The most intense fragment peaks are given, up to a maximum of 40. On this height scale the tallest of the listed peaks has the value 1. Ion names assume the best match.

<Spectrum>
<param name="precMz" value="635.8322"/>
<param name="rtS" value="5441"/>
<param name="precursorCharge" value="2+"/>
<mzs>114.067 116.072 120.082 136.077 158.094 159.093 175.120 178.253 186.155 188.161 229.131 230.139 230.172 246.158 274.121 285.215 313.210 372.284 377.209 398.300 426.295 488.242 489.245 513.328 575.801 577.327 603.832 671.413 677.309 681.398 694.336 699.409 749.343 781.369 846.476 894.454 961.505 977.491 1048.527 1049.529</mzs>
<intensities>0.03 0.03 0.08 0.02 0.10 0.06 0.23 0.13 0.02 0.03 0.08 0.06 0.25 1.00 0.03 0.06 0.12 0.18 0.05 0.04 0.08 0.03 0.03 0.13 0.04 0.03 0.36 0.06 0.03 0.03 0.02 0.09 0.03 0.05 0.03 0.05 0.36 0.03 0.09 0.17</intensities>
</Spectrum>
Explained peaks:
m/z 175.120: y1 +R
m/z 246.158: y2 +A
m/z 694.336: y5 +WFD
m/z 781.369: y6 +S
m/z 894.454: y7 +I
m/z 377.209: b1 +[TMT6plex]-M[Oxidation]
m/z 577.327: b3 +IS
m/z 158.094: y1-NH3
m/z 229.131: y2-NH3
m/z 677.309: y5-NH3
m/z 426.295: b2-CH4SO
m/z 513.328: b3-CH4SO
m/z 699.409: b4-CH4SO
m/z 846.476: b5-CH4SO
m/z 961.505: b6-CH4SO
m/z 603.832: prec-CH4SO++
m/z 274.121: int SW
m/z 120.082: Imm-F
m/z 159.093: Imm-W
m/z 230.172: whole tag
Best match: [TMT6plex]-M[Oxidation]ISWFDAR
Assignment confidence: 0.99
Mods: a TMT 6/10/11-plex tag on the N-terminus and oxidation on M1; Bonds covered: 5 of 7; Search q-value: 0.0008; Protein's organism: Desulfitobacterium hafniense

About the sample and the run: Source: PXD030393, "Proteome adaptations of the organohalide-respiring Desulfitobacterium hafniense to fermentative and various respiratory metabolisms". The specimen is from Desulfitobacterium hafniense DCB-2. The sample: strain: DCB-2; material: cells; extract: OFF-Gel peptide fraction; fraction: 06. The peptides come from proteins digested with trypsin. Instrument: Orbitrap Fusion Lumos (fragmentation by HCD).